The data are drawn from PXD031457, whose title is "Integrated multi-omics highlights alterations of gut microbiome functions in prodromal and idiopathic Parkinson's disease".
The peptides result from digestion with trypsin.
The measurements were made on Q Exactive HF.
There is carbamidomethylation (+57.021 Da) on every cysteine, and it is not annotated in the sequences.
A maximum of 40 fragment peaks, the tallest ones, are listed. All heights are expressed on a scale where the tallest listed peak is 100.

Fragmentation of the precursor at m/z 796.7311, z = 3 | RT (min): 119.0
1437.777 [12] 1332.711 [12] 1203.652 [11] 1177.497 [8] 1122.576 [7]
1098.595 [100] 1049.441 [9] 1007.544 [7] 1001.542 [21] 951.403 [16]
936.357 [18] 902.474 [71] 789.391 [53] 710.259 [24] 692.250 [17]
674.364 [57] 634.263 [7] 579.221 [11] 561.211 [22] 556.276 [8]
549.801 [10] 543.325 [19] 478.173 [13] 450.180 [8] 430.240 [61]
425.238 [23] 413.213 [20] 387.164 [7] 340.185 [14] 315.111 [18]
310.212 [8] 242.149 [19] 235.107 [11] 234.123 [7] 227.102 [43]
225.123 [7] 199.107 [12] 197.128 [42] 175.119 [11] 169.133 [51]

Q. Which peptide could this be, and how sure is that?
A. LQPGCYTMPEIPVIDMLPGTR
Chance of being right: 99%

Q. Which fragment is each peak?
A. 175.119 = y1 +R | 430.240 = y4 +PGT | 543.325 = y5 +L | 674.364 = y6 +M | 789.391 = y7 +D | 902.474 = y8 +I | 1001.542 = y9 +V | 1098.595 = y10 +P | 549.801 = y10^2 | 1437.777 = y13 +PEI | 242.149 = b2 +LQ | 951.403 = b8 | 1177.497 = b10 +PE | 413.213 = y4-17 | 225.123 = b2-17 | 169.133 = int. PV-28 | 197.128 = int. PV | 199.107 = int. PE-28 | 227.102 = int. PE | 310.212 = int. IPV | 315.111 = int. PGC | 340.185 = int. PEI | 425.238 = int. PVID | 478.173 = int. PGCY | 556.276 = int. PVIDM | 579.221 = int. PGCYT | 710.259 = int. PGCYTM